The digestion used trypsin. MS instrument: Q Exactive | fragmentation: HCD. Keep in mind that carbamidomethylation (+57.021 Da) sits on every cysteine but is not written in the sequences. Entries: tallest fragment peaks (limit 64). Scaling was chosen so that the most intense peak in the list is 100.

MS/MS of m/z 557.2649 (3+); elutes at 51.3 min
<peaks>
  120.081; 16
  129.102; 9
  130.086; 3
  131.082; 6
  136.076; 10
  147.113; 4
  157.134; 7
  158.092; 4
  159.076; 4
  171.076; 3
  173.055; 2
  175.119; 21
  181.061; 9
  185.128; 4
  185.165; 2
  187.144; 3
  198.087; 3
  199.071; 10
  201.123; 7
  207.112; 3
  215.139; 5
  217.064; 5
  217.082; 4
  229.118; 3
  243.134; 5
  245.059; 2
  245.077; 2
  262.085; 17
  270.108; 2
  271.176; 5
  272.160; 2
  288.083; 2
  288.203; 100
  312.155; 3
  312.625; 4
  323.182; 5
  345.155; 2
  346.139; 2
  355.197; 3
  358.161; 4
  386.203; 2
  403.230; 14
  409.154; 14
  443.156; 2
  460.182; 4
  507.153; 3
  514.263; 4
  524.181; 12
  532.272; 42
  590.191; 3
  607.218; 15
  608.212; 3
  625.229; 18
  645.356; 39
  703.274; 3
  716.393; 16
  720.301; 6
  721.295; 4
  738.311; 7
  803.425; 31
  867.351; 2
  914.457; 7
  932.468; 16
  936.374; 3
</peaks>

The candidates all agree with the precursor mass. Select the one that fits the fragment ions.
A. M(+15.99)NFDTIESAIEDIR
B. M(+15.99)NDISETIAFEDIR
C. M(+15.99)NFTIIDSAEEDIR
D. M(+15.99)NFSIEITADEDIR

The answer is M(+15.99)NFDTIESAIEDIR, option A.

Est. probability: 99%
Matched peaks: 120.08: immonium F | 131.08: internal SA-CO | 157.13: internal AI-CO | 158.09: y1-NH3 | 159.08: internal SA | 175.12: y1 | 185.13: internal AI | 187.14: internal TI-CO | 198.09: b2-CH4SO | 199.07: internal DT-H2O | 201.12: internal DI-CO | 215.14: internal TI | 217.08: internal DT | 229.12: internal DI | 243.13: internal IE | 245.06: b2-NH3 | 245.08: internal ED | 262.09: b2 | 271.18: y2-NH3 | 272.16: internal SAI | 288.20: y2 | 323.18: y5(2+) | 345.16: b3-CH4SO | 358.16: internal IED | 386.20: y3-NH3 | 403.23: y3 | 409.15: b3 | 460.18: b4-CH4SO | 507.15: b4-NH3 | 514.26: y4-H2O | 524.18: b4 | 532.27: y4 | 607.22: b5-H2O | 625.23: b5 | 645.36: y5 | 716.39: y6 | 720.30: b6-H2O | 738.31: b6 | 803.43: y7 | 867.35: b7 | 914.46: y8-H2O | 932.47: y8 | 936.37: b8-H2O